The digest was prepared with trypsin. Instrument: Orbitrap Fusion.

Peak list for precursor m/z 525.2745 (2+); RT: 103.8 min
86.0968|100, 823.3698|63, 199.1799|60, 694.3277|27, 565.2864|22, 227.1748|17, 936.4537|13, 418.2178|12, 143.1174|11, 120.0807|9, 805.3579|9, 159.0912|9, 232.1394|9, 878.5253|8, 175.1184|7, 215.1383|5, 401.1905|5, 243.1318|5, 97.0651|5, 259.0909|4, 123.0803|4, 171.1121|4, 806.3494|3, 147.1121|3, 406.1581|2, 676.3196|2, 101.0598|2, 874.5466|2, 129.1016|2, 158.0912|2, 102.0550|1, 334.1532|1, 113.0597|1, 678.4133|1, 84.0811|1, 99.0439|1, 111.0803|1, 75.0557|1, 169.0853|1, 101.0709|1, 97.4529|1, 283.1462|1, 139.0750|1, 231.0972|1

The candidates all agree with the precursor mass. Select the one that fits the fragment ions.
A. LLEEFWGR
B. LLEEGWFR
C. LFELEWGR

Answer: A
Looking at matched b and y ions, we get 9 for A, 7 for B and 4 for C.

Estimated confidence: 0.99
Fragment matches:
  175.1184 y1+ +R
  232.1394 y2+ +G
  418.2178 y3+ +W
  565.2864 y4+ +F
  283.1462 y4++
  694.3277 y5+ +E
  823.3698 y6+ +E
  936.4537 y7+ +L
  227.1748 b2+ +LL
  158.0912 y1-NH3+
  401.1905 y3-NH3+
  676.3196 y5-H2O+
  805.3579 y6-H2O+
  806.3494 y6-NH3+
  199.1799 a2+
  215.1383 LE-CO internal
  231.0972 EE-CO internal
  243.1318 LE internal
  259.0909 EE internal
  334.1532 FW internal
  406.1581 EEF internal
  86.0968 imm L/I
  102.0550 imm E
  120.0807 imm F
  159.0912 imm W